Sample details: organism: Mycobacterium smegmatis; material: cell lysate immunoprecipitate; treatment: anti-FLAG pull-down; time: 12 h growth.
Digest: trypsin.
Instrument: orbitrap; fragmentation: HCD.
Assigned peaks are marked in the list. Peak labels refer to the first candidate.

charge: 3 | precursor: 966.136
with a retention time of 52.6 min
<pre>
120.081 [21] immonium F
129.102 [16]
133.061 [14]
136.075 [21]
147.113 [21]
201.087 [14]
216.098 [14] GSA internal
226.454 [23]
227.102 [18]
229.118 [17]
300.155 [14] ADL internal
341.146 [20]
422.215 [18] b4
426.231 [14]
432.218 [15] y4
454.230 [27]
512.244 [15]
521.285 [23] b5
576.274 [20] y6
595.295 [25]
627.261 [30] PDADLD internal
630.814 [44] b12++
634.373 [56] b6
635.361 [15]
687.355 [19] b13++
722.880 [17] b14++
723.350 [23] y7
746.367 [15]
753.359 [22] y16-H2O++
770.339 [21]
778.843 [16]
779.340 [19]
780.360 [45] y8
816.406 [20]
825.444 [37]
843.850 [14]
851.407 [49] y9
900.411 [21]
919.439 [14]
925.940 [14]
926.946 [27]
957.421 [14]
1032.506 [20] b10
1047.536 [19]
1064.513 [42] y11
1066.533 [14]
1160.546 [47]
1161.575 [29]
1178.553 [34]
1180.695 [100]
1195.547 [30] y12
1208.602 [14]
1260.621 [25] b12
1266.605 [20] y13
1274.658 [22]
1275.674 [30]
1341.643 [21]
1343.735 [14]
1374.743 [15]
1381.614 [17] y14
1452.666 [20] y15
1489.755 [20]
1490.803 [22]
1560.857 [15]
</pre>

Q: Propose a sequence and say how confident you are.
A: NHAVVLPDADLDLAADAMVNAGFGSAGER
Probability correct: 99%

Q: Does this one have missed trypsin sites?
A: The peptide contains none.

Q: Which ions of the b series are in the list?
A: b4, b5, b6, b10, b12, b13 and b14.